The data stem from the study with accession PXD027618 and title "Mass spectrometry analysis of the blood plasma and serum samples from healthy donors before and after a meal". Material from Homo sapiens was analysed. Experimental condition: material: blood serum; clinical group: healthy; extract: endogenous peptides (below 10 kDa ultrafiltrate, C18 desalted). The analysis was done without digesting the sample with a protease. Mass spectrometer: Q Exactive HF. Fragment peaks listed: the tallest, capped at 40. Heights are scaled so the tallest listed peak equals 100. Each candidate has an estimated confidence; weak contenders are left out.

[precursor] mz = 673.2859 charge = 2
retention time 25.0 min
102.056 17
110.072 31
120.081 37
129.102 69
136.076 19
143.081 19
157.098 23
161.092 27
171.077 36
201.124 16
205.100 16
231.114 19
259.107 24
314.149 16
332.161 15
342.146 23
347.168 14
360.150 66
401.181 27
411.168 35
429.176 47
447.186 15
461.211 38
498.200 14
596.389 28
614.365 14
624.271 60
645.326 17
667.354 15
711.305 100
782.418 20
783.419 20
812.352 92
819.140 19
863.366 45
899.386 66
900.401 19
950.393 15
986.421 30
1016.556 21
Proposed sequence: (pyro)-QFTSSTSYNRGD, 0.99
Elemental formula: C56H80N16O23; Theoretical neutral mass: 1344.5582 Da; Mass error: -0.7 ppm; Intensity explained: 54%
Explained peaks:
347.168,y3 +RGD
461.211,y4 +N
624.271,y5 +Y
711.305,y6 +S
812.352,y7 +T
899.386,y8 +S
986.421,y9 +S
259.107,b2 +(pyro)-QF
360.150,b3 +T
447.186,b4 +S
342.146,b3-18
429.176,b4-18
231.114,a2
332.161,a3
120.081,Imm-F
136.076,Imm-Y